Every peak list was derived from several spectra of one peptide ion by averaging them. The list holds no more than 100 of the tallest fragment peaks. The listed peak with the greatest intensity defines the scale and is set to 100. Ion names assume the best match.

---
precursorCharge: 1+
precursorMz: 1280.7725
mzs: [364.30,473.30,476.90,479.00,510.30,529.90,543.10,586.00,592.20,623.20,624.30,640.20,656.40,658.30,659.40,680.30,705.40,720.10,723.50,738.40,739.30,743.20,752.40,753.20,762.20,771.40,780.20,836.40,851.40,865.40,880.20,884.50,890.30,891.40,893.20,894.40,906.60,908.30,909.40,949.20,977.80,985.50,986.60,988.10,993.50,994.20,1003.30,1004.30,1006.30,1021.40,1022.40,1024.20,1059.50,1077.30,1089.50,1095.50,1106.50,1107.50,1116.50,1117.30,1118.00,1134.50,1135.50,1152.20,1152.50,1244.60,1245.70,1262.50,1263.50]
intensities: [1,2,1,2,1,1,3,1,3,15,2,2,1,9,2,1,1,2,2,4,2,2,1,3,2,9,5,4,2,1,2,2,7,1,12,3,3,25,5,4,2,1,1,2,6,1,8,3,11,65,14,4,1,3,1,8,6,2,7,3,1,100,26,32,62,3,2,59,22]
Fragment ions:
623.20 → y5+
1095.50 → y9+
1152.50 → y10+ +G
658.30 → b6+
771.40 → b7+ +L
908.30 → b8+ +H
1021.40 → b9+ +L
1134.50 → b10+ +L
640.20 → b6-H2O+
890.30 → b8-H2O+
1116.50 → b10-H2O+
1262.50 → p-H2O+
624.30 → y5+ isotope
659.40 → b6+ isotope
891.40 → b8-H2O+ isotope
909.40 → b8+ isotope
1022.40 → b9+ isotope
1117.30 → b10-H2O+ isotope
1135.50 → b10+ isotope
Suggested sequence: KGPFIDLHLLK (confident)
Modified residues: none
Formula: C62H101N15O14
Calculated monoisotopic mass: 1279.7652 Da
Share of listed intensity explained: 69%
Backbone bonds with an ion: 7 of 10
Stretches of unproven order: P3-D6

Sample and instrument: This one is from Escherichia coli. Fragmentation type: CID. Fragment masses are of low resolution, good to about 0.5 m/z.